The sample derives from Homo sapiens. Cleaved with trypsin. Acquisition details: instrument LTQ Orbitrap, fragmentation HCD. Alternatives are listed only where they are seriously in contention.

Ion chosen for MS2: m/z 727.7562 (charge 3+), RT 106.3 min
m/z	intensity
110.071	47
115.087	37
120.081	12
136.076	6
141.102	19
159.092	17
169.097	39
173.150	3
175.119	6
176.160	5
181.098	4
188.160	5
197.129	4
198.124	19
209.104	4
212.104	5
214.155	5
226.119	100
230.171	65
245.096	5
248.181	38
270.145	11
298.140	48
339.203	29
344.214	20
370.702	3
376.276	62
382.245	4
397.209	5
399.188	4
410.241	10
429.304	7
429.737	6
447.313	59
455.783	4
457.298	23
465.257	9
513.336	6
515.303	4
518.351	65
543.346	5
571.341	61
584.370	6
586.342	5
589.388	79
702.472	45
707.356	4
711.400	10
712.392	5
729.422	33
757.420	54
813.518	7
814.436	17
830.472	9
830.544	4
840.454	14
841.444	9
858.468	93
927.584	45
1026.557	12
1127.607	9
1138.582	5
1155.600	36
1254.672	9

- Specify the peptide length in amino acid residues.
  Number of residues: 16.

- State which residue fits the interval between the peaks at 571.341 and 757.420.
  The residue matching the gap of 186.079 is tryptophan (W), residue mass 186.079.

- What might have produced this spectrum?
  * (+229.16)-NLNWTPAEVPQLAAAK(+229.16) (0.99)

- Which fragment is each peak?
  [(141.102, "int. PA-CO"), (159.092, "imm W"), (169.097, "int. PA"), (197.129, "int. VP"), (198.124, "int. PQ-CO"), (226.119, "int. PQ"), (230.171, "intact tag"), (270.145, "int. TPA"), (298.140, "int. PAE"), (339.203, "int. PQL"), (344.214, "b1"), (376.276, "y1"), (397.209, "int. PAEV"), (399.188, "int. TPAE"), (410.241, "int. PQLA"), (429.304, "a2"), (447.313, "y2"), (455.783, "y7-NH3++"), (457.298, "b2"), (518.351, "y3"), (543.346, "a3"), (571.341, "b3"), (589.388, "y4"), (702.472, "y5"), (729.422, "a4"), (757.420, "b4"), (830.472, "a5"), (840.454, "b5-H2O"), (841.444, "b5-NH3"), (858.468, "b5"), (927.584, "y7"), (1026.557, "b7"), (1127.607, "a8"), (1138.582, "b8-NH3"), (1155.600, "b8"), (1254.672, "b9")]

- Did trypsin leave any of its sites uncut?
  Count: 0.